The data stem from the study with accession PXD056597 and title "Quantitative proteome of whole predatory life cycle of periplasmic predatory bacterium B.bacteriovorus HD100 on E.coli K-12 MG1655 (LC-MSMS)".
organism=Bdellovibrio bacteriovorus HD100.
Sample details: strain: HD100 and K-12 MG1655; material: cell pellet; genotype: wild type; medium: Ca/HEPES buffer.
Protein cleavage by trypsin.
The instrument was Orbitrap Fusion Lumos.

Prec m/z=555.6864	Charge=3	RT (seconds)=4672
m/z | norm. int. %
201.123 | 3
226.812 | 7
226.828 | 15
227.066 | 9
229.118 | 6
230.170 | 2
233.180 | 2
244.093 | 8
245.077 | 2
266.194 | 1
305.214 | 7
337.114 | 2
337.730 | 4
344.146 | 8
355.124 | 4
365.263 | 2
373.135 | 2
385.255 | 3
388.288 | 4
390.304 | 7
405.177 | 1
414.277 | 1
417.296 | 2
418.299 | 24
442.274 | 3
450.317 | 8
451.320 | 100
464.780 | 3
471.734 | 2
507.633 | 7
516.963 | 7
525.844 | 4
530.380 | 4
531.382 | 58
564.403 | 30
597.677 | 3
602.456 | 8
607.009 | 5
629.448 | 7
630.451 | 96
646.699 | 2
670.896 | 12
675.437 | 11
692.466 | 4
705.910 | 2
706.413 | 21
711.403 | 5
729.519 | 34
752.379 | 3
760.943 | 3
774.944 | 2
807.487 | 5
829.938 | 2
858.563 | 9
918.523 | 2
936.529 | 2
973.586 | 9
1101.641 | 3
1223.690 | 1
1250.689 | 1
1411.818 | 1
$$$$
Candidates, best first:
* [TMTpro]-ILVVEDQIK[TMTpro]	0.99
Elemental formula: C64[13C]14H135N13[15N]4O21
Calculated monoisotopic mass: 1664.0370 Da
Matched intensity: 75%
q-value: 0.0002
Source protein: DNA-binding response regulator (B9G79_06415, A0A1Z3N709)
Residues: 3-11
Species: Bdellovibrio bacteriovorus
Observed mass: 1664.037 Da
Peak identities: 451.320 y1 | 564.403 y2 | 692.466 y3 | 807.487 y4 | 936.529 y5 | 418.299 b1 | 531.382 b2 | 630.451 b3 | 729.519 b4 | 858.563 b5 | 973.586 b6 | 1101.641 b7 | 675.437 y3-17 | 918.523 y5-18 | 390.304 a1 | 602.456 a3 | 201.123 int. VE-28 | 227.066 int. ED-18 | 229.118 int. VE | 244.093 int. DQ | 245.077 int. ED | 344.146 int. VED | 355.124 int. EDQ-18 | 373.135 int. EDQ | 305.214 whole tag